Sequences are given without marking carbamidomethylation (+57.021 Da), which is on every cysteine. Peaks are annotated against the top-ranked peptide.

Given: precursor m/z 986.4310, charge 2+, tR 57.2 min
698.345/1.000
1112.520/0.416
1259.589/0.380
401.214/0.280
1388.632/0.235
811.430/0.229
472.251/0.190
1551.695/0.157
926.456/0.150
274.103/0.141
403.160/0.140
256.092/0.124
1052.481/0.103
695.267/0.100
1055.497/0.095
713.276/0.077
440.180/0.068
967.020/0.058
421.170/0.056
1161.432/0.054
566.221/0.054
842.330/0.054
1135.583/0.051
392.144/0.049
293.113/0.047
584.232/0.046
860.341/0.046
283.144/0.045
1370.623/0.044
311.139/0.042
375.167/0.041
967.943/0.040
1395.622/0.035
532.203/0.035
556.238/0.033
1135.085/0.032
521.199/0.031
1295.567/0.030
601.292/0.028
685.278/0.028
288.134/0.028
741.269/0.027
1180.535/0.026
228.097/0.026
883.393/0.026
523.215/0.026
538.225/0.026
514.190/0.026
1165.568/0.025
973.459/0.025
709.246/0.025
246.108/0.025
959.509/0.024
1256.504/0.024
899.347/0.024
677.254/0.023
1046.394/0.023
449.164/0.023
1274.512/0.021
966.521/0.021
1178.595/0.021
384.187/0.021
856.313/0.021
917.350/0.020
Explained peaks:
  401.21 y3 +PER
  472.25 y4 +A
  601.29 y5 +E
  698.35 y6 +P
  811.43 y7 +I
  926.46 y8 +D
  1055.50 y9 +E
  1112.52 y10 +G
  1259.59 y11 +F
  1388.63 y12 +E
  1551.70 y13 +Y
  274.10 b3 +DGT
  421.17 b4 +F
  584.23 b5 +Y
  713.28 b6 +E
  860.34 b7 +F
  1161.43 b10 +GED
  1274.51 b11 +I
  384.19 y3-NH3
  1370.62 y12-H2O
  256.09 b3-H2O
  403.16 b4-H2O
  566.22 b5-H2O
  695.27 b6-H2O
  842.33 b7-H2O
  899.35 b8-H2O
  1256.50 b11-H2O
  246.11 a3
  556.24 a5
  685.28 a6
  283.14 int(FY-CO)
  293.11 int(YE)
  311.14 int(FY)
  440.18 int(FYE)
  449.16 int(FGED)
Call: DGTFYEFGEDIPEAPER 0.99
Modifications: none | Calculated monoisotopic mass: 1970.8534 Da | Explained intensity: 83% | Source protein: Asparagine--tRNA ligase, cytoplasmic (NARS1, O43776) | Residues: 409-425 | Organism: Homo sapiens | Measured neutral mass: 1970.847 Da

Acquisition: The analysed material came from Homo sapiens. MS2 fragmentation method: HCD.